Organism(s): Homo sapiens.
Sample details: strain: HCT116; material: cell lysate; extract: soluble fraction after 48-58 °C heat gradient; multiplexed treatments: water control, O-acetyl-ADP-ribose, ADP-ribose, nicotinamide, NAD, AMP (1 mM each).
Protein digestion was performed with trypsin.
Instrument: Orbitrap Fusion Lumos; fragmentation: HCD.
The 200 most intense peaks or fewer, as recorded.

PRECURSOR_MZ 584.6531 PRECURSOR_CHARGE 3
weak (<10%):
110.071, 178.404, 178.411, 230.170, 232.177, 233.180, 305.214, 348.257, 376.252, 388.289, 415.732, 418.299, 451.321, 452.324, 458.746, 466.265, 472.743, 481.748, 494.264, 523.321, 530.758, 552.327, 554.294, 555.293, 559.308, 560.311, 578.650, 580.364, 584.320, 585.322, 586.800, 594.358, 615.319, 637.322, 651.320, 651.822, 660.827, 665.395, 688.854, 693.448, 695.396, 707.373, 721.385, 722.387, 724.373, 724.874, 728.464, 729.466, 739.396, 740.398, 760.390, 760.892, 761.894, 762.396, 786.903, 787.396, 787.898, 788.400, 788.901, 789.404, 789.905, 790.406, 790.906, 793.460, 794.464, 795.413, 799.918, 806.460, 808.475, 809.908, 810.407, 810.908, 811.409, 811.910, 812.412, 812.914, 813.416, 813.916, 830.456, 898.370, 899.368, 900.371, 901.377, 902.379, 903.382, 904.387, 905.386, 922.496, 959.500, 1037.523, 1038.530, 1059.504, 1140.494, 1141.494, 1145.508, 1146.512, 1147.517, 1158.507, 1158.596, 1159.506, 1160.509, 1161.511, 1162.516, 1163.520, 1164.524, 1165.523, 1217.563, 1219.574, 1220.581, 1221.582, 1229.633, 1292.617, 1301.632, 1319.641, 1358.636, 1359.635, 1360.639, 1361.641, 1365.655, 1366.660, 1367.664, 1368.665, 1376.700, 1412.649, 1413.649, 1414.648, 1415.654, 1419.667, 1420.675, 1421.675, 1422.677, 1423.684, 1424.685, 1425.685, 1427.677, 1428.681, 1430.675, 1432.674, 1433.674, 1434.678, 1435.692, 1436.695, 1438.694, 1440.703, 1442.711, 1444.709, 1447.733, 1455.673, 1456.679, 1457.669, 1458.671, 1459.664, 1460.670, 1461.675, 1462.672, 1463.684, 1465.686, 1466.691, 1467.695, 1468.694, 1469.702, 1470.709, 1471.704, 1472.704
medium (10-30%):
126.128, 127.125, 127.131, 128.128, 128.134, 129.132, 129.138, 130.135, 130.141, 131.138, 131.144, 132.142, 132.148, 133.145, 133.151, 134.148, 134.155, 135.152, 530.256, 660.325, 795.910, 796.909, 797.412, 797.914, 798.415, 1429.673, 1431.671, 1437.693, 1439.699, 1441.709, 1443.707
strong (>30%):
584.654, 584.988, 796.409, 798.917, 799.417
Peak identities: 451.321: y1, 580.364: y2, 693.448: y3, 830.456: y4, 415.732: y4(2+), 959.500: y5, 1158.596: y7, 1229.633: y8, 615.319: y8(2+), 1376.700: y9, 688.854: y9(2+), 376.252: b1, 523.321: b2, 594.358: b3, 665.395: b4, 793.460: b5, 922.496: b6, 1059.504: b7, 1301.632: b9, 348.257: a1, 578.650: p-H2O(3+), 584.654: p(3+), 305.214: intact tag, 126.128: reporter, 127.125: reporter, 127.131: reporter, 128.128: reporter, 128.134: reporter, 129.132: reporter, 129.138: reporter, 130.135: reporter, 130.141: reporter, 131.138: reporter, 131.144: reporter, 132.142: reporter, 132.148: reporter, 133.145: reporter, 133.151: reporter, 134.148: reporter, 134.155: reporter, 135.152: reporter, 452.324: y1 13C, 584.988: p(3+) 13C, 585.322: p(3+) 13C2
Assignment: [TMTpro]-AFAAQEDLEK[TMTpro] with a sodium ion in place of a proton (+21.982 Da); the site is not settled (prob. 0.40); something unlisted (prob. 0.60)
Measured neutral mass: 1750.937 Da